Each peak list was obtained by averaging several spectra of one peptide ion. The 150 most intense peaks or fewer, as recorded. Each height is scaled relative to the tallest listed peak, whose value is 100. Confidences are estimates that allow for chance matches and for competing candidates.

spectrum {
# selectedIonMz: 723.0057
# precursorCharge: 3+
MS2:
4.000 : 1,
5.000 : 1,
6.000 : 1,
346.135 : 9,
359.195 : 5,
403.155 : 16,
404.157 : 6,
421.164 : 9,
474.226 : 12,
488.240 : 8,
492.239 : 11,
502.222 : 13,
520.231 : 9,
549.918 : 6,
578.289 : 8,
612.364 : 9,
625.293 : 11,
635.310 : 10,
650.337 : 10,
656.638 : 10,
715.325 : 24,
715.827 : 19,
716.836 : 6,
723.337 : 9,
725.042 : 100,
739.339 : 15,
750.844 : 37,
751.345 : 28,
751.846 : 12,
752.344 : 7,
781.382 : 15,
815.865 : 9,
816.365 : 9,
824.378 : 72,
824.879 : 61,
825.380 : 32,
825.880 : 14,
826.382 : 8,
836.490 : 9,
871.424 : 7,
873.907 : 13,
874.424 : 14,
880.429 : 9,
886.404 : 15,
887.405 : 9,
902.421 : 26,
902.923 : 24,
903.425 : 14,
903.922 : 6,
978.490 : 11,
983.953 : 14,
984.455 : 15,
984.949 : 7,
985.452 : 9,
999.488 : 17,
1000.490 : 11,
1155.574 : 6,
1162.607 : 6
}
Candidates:
* EAYGVFAC(+57.02)NGVLFNHESPR | secure
Modified residues: carbamidomethylation on C8 | Molecular formula: C96H139N27O29S | Calculated monoisotopic mass: 2165.9953 Da | Share of listed intensity explained: 72% | Cleavages seen: 14 of 18
Labelled peaks: y3 at 359.195; y4 at 488.240; y5 at 625.293; y6 at 739.339; y7 at 886.404; y8 at 999.488; y10 at 1155.574; y10 2+ at 578.289; y11 2+ at 635.310; y12 2+ at 715.325; y13 2+ at 750.844; y14 2+ at 824.378; y15 2+ at 873.907; y16 2+ at 902.421; y17 2+ at 983.953; b4 at 421.164; b5 at 520.231; y14-NH3 2+ at 815.865; b3-H2O at 346.135; b4-H2O at 403.155; b5-H2O at 502.222; a5 at 492.239; b4-H2O iso1 at 404.157; y12 2+ iso1 at 715.827; y13 2+ iso1 at 751.345; y13 2+ iso2 at 751.846; y13 2+ iso3 at 752.344; y14-NH3 2+ iso1 at 816.365; y14 2+ iso1 at 824.879; y14 2+ iso2 at 825.380; y14 2+ iso3 at 825.880; y7 iso1 at 887.405; y16 2+ iso1 at 902.923; y16 2+ iso2 at 903.425; y16 2+ iso3 at 903.922; y17 2+ iso1 at 984.455; y17 2+ iso2 at 984.949; y17 2+ iso3 at 985.452; y8 iso1 at 1000.490

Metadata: The biological source of the sample is Zea mays. Fragmentation method: CID.